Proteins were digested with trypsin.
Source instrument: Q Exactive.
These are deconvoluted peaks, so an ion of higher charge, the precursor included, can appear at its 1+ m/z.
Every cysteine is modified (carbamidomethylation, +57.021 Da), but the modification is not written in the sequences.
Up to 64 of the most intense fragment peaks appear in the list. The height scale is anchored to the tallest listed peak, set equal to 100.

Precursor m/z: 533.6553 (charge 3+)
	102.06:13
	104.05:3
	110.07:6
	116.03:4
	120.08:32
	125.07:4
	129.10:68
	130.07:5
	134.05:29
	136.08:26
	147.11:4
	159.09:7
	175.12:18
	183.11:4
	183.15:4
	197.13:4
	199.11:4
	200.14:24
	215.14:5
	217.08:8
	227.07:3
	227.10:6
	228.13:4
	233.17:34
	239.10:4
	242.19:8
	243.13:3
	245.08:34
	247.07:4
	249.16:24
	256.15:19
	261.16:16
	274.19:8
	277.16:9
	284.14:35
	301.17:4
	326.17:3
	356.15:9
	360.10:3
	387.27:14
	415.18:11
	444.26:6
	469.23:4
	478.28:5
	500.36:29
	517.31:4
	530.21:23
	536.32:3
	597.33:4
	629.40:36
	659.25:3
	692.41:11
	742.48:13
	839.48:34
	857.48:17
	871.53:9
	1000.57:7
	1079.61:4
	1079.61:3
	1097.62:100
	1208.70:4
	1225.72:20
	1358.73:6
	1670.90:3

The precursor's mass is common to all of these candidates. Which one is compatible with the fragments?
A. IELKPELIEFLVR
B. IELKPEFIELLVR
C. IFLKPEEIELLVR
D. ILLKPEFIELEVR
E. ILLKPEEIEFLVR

C
Count of matched b and y ions: 4 for A, 8 for B, 12 for C, 2 for D and 3 for E.

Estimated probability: 0.99
Explained peaks: 102.06 [immonium E] | 120.08 [immonium F] | 175.12 [y1] | 199.11 [int PE-CO] | 215.14 [int EI-CO] | 227.10 [int PE] | 233.17 [a2] | 242.19 [int LK] | 243.13 [int EI] | 261.16 [b2] | 274.19 [y2] | 356.15 [int PEE] | 387.27 [y3] | 469.23 [int PEEI] | 500.36 [y4] | 629.40 [y5] | 742.48 [y6] | 857.48 [b7] | 871.53 [y7] | 1000.57 [y8] | 1079.61 [y9-H2O] | 1097.62 [y9] | 1208.70 [y10-NH3] | 1225.72 [y10]